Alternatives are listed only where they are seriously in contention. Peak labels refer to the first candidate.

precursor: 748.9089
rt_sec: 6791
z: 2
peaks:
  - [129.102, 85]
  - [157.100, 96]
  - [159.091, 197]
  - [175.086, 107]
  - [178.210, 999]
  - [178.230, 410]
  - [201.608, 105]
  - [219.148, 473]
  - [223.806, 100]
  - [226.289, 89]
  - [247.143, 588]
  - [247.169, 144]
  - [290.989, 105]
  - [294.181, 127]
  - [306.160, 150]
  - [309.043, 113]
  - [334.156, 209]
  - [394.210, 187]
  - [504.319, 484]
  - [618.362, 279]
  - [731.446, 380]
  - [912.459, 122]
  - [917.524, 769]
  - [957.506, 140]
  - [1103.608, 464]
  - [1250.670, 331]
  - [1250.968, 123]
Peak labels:
ion	m/z
y1-H2O	129.102
immonium W	159.091
a2	219.148
b2	247.143
y2	294.181
internal FW-CO	306.160
internal FW	334.156
b3	394.210
y4	504.319
y5	618.362
y6	731.446
y7	917.524
y8	1103.608
y9	1250.670
Best hit: VFFWWLNPLFK
Assignment confidence: near certain, 99%
Not ruled out: -
Modifications: none
Calculated monoisotopic mass: 1495.8016 Da
Precursor error: +1.1 ppm
Intensity explained: 64%
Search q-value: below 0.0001
From protein: ATP-binding cassette sub-family C member 4 (ABCC4, O15439)
Position in protein: 22-32
Protein's organism: Homo sapiens
Stretches of unproven order: V1-F2, P8-L9, F10-K11

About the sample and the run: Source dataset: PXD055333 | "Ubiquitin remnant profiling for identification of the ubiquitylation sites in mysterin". Sample species: Homo sapiens. Sample conditions: strain: HEK293T; material: cells; genotype: mysterin RING finger and RZ finger mutant (H4014N/H4509A) overexpression; extract: K-ε-GG ubiquitin remnant peptide enrichment. For digestion, trypsin was used. These are HCD spectra acquired on Orbitrap Fusion Lumos.